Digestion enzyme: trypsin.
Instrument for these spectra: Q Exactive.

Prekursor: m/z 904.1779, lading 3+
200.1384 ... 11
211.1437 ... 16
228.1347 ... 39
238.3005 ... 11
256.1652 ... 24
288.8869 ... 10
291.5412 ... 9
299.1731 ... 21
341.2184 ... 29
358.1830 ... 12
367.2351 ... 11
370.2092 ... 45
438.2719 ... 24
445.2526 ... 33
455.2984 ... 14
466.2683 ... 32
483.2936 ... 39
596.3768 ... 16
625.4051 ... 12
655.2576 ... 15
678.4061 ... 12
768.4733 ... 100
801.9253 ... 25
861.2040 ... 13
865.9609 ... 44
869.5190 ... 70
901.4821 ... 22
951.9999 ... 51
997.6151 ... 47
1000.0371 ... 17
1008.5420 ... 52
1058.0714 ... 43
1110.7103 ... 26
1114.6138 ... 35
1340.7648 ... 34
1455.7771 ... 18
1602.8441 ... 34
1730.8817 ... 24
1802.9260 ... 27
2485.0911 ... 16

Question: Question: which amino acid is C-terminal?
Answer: R, that is, arginine.

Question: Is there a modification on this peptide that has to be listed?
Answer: The answer is no.

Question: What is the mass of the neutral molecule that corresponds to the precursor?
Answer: The calculation (m/z − 1.00728) × 3 returns 2709.512 Da.

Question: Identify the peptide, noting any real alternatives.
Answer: AALNIIVLTAGAFDDDIKTPLIQAAR 0.99

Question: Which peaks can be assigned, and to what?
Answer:
  200.1384 internal LN-CO
  211.1437 internal PL
  228.1347 internal LN
  256.1652 b3
  299.1731 internal ALN
  341.2184 internal LNI
  370.2092 b4
  445.2526 y4
  455.2984 a5
  466.2683 b5-NH3
  483.2936 b5
  596.3768 b6
  768.4733 y7
  801.9253 y14++
  865.9609 y16++
  869.5190 y8
  901.4821 y17++
  951.9999 y18++
  997.6151 y9
  1000.0371 y19-NH3++
  1008.5420 y19++
  1058.0714 y20++
  1110.7103 y10
  1114.6138 y21++
  1340.7648 y12
  1455.7771 y13
  1602.8441 y14

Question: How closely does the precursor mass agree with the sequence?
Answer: With a calculated m/z of 904.1761, the error comes to +2.0 ppm.

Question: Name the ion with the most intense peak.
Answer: At m/z 768.4733 the ion is y7, which denotes the last 7 residues (PLIQAAR), charge 1+.